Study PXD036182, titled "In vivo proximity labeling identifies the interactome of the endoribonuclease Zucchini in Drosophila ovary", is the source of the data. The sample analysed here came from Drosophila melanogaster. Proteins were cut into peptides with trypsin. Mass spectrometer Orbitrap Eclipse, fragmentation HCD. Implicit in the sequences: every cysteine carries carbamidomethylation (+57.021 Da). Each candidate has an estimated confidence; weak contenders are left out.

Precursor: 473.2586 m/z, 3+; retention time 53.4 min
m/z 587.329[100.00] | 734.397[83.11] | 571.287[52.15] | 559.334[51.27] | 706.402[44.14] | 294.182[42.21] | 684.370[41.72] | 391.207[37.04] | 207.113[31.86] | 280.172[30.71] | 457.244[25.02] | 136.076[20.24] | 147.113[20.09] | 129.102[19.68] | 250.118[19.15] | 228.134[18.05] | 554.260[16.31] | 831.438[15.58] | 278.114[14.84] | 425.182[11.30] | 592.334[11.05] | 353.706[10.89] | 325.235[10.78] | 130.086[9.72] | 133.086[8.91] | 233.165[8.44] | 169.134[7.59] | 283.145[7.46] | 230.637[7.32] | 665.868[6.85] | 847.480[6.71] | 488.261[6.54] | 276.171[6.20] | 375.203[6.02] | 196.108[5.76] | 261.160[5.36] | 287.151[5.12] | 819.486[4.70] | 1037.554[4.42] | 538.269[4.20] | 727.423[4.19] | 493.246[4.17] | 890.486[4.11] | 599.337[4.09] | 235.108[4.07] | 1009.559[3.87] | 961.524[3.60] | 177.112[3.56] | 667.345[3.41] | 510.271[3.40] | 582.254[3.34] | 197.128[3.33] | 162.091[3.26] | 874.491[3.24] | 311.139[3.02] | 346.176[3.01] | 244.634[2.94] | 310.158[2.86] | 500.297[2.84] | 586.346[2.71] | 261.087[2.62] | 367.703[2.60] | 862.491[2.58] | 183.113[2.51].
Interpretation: SFRPVFLNYFK
Match confidence: confident
Molecular formula: C71H100N16O15 | Theoretical neutral mass: 1416.7554 Da | Intensity explained: 86% | Bonds covered: 10 of 10 | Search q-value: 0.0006 | Precursor neutral mass: 1416.754 Da | Cleavage: one end was not made by the enzyme | Residues the ladder does not order: none
Explained peaks: 587.329 b5; 734.397 b6; 571.287 y4; 559.334 a5; 706.402 a6; 294.182 y2; 684.370 y5; 391.207 b3; 207.113 a2; 457.244 y3; 136.076 Imm-Y; 147.113 y1; 129.102 y1-H2O; 250.118 internal-NY-CO; 228.134 internal-LN; 554.260 y4-NH3; 831.438 y6; 278.114 internal-NY; 425.182 internal-NYF; 592.334 y9++; 130.086 y1-NH3; 233.165 internal-FL-CO; 169.134 internal-PV-CO; 283.145 internal-YF-CO; 665.868 y10++; 847.480 b7; 488.261 b4; 276.171 y2-H2O; 375.203 internal-FLN; 196.108 b3++; 261.160 internal-FL; 819.486 a7; 538.269 internal-FLNY; 235.108 b2; 961.524 b8; 667.345 y5-NH3; 197.128 internal-PV; 311.139 internal-YF; 244.634 b4++; 500.297 internal-FRPV; 367.703 b6++